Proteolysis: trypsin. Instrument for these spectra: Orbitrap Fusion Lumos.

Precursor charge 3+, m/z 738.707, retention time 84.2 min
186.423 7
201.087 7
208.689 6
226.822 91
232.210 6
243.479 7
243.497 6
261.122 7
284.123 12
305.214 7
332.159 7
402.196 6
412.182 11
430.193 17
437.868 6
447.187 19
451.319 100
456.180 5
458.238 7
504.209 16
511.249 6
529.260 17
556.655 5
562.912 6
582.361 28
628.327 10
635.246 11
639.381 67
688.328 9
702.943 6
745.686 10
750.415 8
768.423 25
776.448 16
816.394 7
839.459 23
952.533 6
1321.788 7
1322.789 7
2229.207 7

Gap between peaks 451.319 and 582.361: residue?
The spacing of 131.042 matches methionine (M), whose residue mass is 131.040.

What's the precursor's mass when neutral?
The expression (m/z − 1.00728) × 3 evaluates to 2213.099 Da.

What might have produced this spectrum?
* DSVGAVVMGPYADLAEGMK[+304.2071]: near certain, 99%

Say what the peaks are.
451.319: y1 | 582.361: y2 | 639.381: y3 | 768.423: y4 | 839.459: y5 | 430.193: b5 | 529.260: b6 | 628.327: b7 | 816.394: b9 | 750.415: y4-H2O | 284.123: b3-H2O | 412.182: b5-H2O | 511.249: b6-H2O | 402.196: a5 | 201.087: internal-AE | 261.122: internal-PY | 332.159: internal-PYA | 447.187: internal-PYAD | 305.214: intact tag

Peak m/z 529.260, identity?
m/z: 529.260 | Ion: b6 | Description: the first 6 residues (DSVGAV), charge 1+

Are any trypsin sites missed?
No, none.

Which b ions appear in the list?
b5, b6, b7 and b9.